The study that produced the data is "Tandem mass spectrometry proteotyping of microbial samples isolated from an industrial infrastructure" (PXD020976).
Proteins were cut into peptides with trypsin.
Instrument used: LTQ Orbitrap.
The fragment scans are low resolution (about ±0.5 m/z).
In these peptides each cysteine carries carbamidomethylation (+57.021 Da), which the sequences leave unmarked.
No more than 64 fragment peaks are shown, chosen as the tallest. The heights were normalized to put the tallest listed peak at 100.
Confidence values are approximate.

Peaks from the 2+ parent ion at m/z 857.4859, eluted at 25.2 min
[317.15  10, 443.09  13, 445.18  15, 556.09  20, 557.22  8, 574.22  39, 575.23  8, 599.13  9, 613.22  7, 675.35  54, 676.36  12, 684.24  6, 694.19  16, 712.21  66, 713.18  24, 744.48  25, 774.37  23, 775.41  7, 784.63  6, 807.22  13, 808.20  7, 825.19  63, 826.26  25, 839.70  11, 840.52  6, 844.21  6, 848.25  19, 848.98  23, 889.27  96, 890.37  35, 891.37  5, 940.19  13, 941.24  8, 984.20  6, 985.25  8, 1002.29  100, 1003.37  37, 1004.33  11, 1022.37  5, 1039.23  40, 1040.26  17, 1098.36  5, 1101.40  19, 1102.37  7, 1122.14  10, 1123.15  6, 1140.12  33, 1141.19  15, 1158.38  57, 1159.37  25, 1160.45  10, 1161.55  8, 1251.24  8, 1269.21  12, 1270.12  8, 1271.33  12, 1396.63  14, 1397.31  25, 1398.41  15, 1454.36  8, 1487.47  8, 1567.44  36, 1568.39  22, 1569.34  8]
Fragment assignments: 317.15 = y3; 443.09 = b4; 445.18 = y4 or y8(2+); 556.09 = b5; 557.22 = b5+i; 574.22 = y5; 575.23 = y5+i; 613.22 = b6; 675.35 = y6; 676.36 = y6+i; 684.24 = a7; 694.19 = b7-H2O; 712.21 = b7; 713.18 = b7+i; 744.48 = y14(2+); 774.37 = y7; 775.41 = y7+i; 807.22 = b8-H2O; 808.20 = b8-H2O+i; 825.19 = b8; 826.26 = b8+i; 848.25 = parent-H2O(2+); 889.27 = y8; 890.37 = y8+i; 940.19 = b9; 941.24 = b9+i; 984.20 = y9-H2O; 985.25 = y9-NH3; 1002.29 = y9; 1003.37 = y9+i; 1022.37 = b10-NH3; 1039.23 = b10; 1040.26 = b10+i; 1101.40 = y10; 1102.37 = y10+i; 1158.38 = y11; 1159.37 = y11+i; 1271.33 = y12; 1397.31 = b13; 1398.41 = b13+i; 1454.36 = b14; 1487.47 = y14; 1567.44 = b15; 1568.39 = b15+i
Proposed sequence: IITDLGVIDVTEQGLK, probability 0.99
PTMs: none
Formula: C76H132N18O26
Calculated monoisotopic mass: 1712.9560 Da
Share of listed intensity explained: 83%
Observed mass: 1712.957 Da